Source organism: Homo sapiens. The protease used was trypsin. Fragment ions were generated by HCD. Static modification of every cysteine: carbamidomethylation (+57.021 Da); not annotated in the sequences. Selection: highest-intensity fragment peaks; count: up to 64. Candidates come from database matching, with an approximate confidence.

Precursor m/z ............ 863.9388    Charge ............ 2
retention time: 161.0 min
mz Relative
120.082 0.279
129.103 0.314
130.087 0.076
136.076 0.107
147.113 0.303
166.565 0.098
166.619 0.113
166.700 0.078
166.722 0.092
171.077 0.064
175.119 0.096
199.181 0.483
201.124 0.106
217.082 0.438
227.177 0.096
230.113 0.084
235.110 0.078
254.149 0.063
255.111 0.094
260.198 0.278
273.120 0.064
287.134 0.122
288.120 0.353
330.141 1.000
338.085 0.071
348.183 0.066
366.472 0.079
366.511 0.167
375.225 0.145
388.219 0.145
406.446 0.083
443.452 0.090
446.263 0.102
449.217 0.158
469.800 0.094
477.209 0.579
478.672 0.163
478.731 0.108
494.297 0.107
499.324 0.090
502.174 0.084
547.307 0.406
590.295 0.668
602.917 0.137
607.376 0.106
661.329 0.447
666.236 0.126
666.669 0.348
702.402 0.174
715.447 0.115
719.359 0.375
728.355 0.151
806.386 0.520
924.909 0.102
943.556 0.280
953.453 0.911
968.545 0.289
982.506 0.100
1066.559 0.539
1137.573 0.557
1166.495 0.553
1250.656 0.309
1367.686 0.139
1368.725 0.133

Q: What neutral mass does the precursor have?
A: In daltons, 1725.863, from (m/z − 1.00728) × 2.

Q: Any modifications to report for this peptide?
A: Yes: carbamylation on the N-terminus.

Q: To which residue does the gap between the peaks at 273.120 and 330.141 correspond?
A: Gap 57.021: glycine (G), residue mass 57.021.

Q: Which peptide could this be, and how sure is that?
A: [+43.0058]-TQGFLALFSGDTGEIK
Estimated confidence: 0.99
Competing matches: none found

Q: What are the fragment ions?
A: 120.082 immonium F | 129.103 y1-H2O+ | 130.087 y1-NH3+ | 147.113 y1+ | 217.082 internal DT | 235.110 internal FS | 255.111 b2-H2O+ | 260.198 y2+ | 273.120 b2+ | 288.120 internal TGE | 330.141 b3+ | 446.263 y4+ | 449.217 a4+ | 477.209 b4+ | 547.307 y5+ | 590.295 b5+ | 661.329 b6+ | 719.359 y7+ | 806.386 y8+ | 953.453 y9+ | 1066.559 y10+ | 1137.573 y11+ | 1250.656 y12+

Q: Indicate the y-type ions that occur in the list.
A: y1, y2, y4, y5, y7, y8, y9, y10, y11 and y12.

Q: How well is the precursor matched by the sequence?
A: We calculate m/z 863.9360, so the error is +3.3 ppm.

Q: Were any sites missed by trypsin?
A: It has none.

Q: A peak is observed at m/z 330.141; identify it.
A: The annotation at m/z 330.141 is b3+, which stands for the first 3 residues (TQG), charge 1+.